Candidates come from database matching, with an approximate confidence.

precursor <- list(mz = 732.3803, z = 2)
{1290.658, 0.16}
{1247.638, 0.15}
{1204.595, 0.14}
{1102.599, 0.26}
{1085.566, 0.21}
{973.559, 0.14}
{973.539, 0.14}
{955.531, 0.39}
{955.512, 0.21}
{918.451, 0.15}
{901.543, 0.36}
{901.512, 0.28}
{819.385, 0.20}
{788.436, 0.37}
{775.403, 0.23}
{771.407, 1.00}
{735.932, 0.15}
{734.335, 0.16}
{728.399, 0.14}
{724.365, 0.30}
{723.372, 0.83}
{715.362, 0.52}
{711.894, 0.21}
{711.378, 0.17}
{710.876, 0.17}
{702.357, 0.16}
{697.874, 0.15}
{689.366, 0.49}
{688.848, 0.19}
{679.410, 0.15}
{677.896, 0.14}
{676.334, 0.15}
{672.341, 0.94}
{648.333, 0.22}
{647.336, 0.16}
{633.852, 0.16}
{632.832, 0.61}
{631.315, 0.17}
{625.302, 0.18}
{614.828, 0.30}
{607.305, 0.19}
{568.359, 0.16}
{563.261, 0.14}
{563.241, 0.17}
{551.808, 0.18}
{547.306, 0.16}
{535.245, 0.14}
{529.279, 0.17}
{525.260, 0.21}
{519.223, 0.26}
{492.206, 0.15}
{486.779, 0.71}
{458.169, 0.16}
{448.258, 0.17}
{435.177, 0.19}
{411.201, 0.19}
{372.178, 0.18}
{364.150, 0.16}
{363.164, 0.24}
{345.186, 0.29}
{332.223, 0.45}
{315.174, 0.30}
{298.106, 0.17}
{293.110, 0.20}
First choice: AQYEALVE[Methyl]TNRR, probability 90%
Elemental formula: C62H102N20O21
Calculated mass: 1462.7528 Da
Mass error: -4.6 ppm
Matched intensity: 47%
Precursor neutral mass: 1462.746 Da
Assignments:
293.110  int YE
363.164  b(3)
364.150  int YEA
486.779  y(8)^2
492.206  b(4)
529.279  y(4)-NH3
535.245  a(5)
563.241  b(5)
632.832  y(10)^2
648.333  a(6)
672.341  y(5)-NH3
676.334  b(6)
689.366  y(5)
723.372  parent-H2O^2
771.407  y(6)-NH3
775.403  b(7)
788.436  y(6)
901.512  y(7)
918.451  b(8)
955.531  y(8)-NH3
1247.638  y(10)-NH3

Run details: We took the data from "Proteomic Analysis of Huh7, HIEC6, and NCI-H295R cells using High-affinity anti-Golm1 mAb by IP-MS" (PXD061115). Sample source (organism): Homo sapiens. Conditions of this sample: strain: HIEC-6; treatment: control IgG pull-down; extract: immunoprecipitation. The digestion used trypsin. Instrument = Bruker Daltonics timsTOF series.